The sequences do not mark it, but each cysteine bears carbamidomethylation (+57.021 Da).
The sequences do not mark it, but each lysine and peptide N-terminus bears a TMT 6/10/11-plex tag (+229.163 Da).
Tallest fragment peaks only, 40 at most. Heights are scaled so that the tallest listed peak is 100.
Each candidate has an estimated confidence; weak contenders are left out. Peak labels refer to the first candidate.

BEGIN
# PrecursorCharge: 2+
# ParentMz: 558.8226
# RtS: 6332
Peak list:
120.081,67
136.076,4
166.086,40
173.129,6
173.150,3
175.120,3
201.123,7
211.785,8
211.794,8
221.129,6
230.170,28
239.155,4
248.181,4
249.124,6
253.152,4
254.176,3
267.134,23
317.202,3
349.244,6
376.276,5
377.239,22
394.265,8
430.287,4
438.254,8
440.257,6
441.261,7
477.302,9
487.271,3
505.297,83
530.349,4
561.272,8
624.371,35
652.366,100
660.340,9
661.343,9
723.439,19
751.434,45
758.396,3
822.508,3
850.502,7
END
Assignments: 652.366 is b3, 505.297 is b2, 120.081 is imm. F, 751.434 is b4, 166.086 is y1, 624.371 is a3, 230.170 is cleaved tag, 267.134 is y2, 377.239 is b1, 723.439 is a4, 477.302 is a2, 201.123 is internal VT, 850.502 is b5, 349.244 is a1, 249.124 is y2-H2O, 173.129 is internal VT-CO, 822.508 is a5
Best candidate: FQFVVTF - secure, 99%
Modified residues: only the fixed ones | Elemental formula: C54[13C]4H82N9[15N]O12 | Calculated mass: 1115.6218 Da | Precursor error: +7.9 ppm | Explained intensity: 80% | From protein: Uncharacterized protein (Synpcc7942_0742, Q31Q95) | Precursor neutral mass: 1115.631 Da

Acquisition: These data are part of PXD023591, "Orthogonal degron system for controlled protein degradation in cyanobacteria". The sample derives from Synechococcus elongatus PCC 7942 = FACHB-805. Experimental condition: strain: PCC 7942; method: TMT labelling, nanoLC-MS/MS Q Exactive HF-X, HCD DDA; mixed conditions: uninduced, 2 h induced, 4 h induced degron system (3 replicates each). The proteins were cleaved with trypsin.